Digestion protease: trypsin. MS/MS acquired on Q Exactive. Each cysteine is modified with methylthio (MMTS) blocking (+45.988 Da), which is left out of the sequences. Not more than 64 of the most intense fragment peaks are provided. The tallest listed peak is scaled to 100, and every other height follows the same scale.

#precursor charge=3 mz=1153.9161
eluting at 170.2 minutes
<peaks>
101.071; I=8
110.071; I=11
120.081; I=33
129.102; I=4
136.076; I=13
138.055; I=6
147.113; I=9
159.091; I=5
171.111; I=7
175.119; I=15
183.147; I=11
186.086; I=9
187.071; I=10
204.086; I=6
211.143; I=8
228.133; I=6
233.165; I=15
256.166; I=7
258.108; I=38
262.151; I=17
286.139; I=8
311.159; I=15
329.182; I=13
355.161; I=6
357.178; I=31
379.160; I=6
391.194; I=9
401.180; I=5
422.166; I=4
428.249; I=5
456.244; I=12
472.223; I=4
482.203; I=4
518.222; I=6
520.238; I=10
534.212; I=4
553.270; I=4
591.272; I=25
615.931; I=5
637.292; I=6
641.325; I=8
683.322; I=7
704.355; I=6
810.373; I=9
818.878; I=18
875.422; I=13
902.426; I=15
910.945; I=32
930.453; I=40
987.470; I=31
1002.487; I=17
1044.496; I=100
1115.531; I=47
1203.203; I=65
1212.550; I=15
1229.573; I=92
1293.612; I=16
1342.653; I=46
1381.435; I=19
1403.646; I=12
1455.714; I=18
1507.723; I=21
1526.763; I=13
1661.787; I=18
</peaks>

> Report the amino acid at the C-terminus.
The residue is arginine (R).

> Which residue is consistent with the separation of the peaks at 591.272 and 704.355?
The gap amounts to 113.083; the matching residue is leucine or isoleucine (L/I) at residue mass 113.084.

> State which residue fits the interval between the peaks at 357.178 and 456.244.
They sit 99.066 apart, and that matches valine (V) (residue mass 99.068).

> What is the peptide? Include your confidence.
ADAVVNAANESLEHSGALALALLNAGGPEIAEESR, secure, 99%

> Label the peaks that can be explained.
1044.50 = y10, 1229.57 = y12, 1115.53 = y11, 1342.65 = y13, 930.45 = y8, 258.11 = b3, 910.95 = b19^2, 987.47 = y9, 357.18 = b4, 591.27 = y5, 818.88 = b17^2, 262.15 = y2, 175.12 = y1, 1212.55 = y12-NH3, 902.43 = b19-NH3^2, 1526.76 = y15, 329.18 = a4, 875.42 = b18^2, 1403.65 = b14-H2O, 456.24 = b5, 110.07 = imm. H, 187.07 = b2, 520.24 = y4, 391.19 = y3, 186.09 = internal NA, 810.37 = b17-NH3^2, 641.33 = b7, 286.14 = internal DAV, 171.11 = internal AV, 256.17 = internal ALA, 704.36 = y6, 228.13 = internal LN, 428.25 = a5

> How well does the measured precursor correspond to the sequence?
The calculated m/z equals 1153.9165; accordingly, the error equals -0.4 ppm.

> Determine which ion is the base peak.
Ion y10 is the peak at m/z 1044.496: the last 10 residues (GGPEIAEESR), charge 1+.